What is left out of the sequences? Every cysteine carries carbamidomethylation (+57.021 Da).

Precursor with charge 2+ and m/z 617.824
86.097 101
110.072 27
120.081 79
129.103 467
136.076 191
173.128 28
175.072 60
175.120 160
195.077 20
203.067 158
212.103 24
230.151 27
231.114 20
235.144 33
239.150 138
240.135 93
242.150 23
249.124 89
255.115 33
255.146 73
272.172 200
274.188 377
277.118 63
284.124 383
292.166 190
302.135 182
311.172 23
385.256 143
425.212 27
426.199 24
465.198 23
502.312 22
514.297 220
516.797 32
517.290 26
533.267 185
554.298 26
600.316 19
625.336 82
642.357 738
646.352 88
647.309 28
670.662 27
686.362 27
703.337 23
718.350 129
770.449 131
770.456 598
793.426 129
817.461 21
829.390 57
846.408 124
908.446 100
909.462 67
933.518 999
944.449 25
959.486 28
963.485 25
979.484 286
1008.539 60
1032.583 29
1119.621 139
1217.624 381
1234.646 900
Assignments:
y1 +R: 175.120
y2 +P: 272.172
y3 +L: 385.256
y4 +E: 514.297
y5 +Q: 642.357
y6 +K: 770.449
y7 +Y: 933.518
y8 +V: 1032.583
y8^2: 516.797
y9 +S: 1119.621
b2 +DS: 203.067
b3 +V: 302.135
b4 +Y: 465.198
b8: 963.485
y2-NH3: 255.146
y5-NH3: 625.336
b3-H2O: 284.124
b6-H2O: 703.337
a2: 175.072
precursor: 1234.646
internal YK: 292.166
immonium L/I: 86.097
immonium Y: 136.076
Match: DSVYKQELPR (near certain)
Mods: none
Monoisotopic mass: 1233.6354 Da
Intensity explained: 56%
Bond coverage: 9 of 9
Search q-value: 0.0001
Precursor neutral mass: 1233.633 Da
Stretches of unproven order: none

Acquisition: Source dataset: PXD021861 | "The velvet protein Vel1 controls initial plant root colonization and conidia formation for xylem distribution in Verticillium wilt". Sample organism: Verticillium dahliae JR2. Sample details: strain: JR2; material: mycelium; medium: potato dextrose medium; time: 72 h growth; extract: GFP-Trap affinity pull-down. The digestion used trypsin. Measurements were performed with Q Exactive HF as the instrument. Peaks come from MaxQuant's processed lists, in which most multiply charged fragments are given as 1+.